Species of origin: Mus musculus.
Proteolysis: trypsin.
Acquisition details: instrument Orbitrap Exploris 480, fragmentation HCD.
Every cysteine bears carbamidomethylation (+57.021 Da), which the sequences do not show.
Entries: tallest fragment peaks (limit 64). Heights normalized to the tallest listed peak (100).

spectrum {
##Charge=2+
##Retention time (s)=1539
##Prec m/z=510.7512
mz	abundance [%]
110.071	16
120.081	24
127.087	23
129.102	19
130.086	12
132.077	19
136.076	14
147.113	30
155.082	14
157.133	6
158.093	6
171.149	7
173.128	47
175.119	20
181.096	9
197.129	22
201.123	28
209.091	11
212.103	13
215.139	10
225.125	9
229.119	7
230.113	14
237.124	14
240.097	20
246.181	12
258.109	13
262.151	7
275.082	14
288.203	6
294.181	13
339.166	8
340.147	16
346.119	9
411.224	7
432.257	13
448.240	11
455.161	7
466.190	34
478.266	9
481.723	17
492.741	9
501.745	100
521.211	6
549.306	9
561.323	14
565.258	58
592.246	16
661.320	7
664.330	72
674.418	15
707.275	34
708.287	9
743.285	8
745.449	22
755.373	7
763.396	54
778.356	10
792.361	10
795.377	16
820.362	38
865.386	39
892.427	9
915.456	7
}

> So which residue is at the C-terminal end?
Arginine, symbol R.

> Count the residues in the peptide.
8 residues.

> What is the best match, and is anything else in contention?
QEVVVCMR
Estimated confidence: secure, 99%

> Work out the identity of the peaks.
158.093,y1-NH3
175.119,y1
230.113,a2
240.097,b2-H2O
258.109,b2
339.166,b3-H2O
340.147,b3-NH3
466.190,y3
501.745,parent-H2O 2+
565.258,y4
664.330,y5
763.396,y6
892.427,y7
Likely also present: SLLDACEGR, charge 2, m/z 510.74; its peaks: b2 201.123, y4 521.211, y5 592.246, y6 707.275, y7 820.362